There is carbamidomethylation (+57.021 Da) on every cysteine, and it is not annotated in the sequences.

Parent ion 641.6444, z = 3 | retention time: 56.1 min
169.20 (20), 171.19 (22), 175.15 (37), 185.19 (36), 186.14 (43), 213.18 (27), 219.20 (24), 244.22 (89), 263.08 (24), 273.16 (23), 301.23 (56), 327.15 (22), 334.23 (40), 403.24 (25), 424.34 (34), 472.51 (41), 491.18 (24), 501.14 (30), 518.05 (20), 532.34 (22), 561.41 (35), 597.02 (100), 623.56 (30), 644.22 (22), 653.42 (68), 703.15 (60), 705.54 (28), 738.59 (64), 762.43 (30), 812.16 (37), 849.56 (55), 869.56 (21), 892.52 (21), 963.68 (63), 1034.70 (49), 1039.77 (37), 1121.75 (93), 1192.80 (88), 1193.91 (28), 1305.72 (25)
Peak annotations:
y1 +R 175.15
y4 +NKD 532.34
y6 +TE 762.43
y7 +S 849.56
y8 +N 963.68
y9 +A 1034.70
y9++ 518.05
y10 +S 1121.75
y10++ 561.41
y11 +A 1192.80
y11++ 597.02
y12 +L 1305.72
y12++ 653.42
y13++ +V 703.15
y14++ +A 738.59
y15++ +F 812.16
y16++ +D 869.56
b3 +GGA 186.14
b4 +D 301.23
b3-NH3 169.20
y2-NH3 or a4 273.16
y11 M+1 1193.91
Proposed peptide: GGADFAVLASANSTENKDR (prob. 0.99)
PTMs: none; Molecular formula: C79H127N25O31; Precursor error: -0.8 ppm; Backbone bonds with an ion: 13 of 18; Protein: peptidylprolyl isomerase (DR_0071, Q9RY79); Measured neutral mass: 1921.911 Da; Order taken from the database: G1-A3, T14-E15, N16-D18

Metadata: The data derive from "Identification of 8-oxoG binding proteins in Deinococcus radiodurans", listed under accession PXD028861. The biological material was derived from Deinococcus radiodurans R1 = ATCC 13939 = DSM 20539. Sample details: strain: R1 (ATCC 13939); material: whole-cell lysate; genotype: wild type; treatment: 8-oxoG-modified RNA bait; medium: TGY; time: harvested at OD600 0.8; extract: RNA affinity pull-down eluate. Peptides were produced with trypsin as the protease. These are HCD spectra. Fragment tolerance: 0.5 m/z.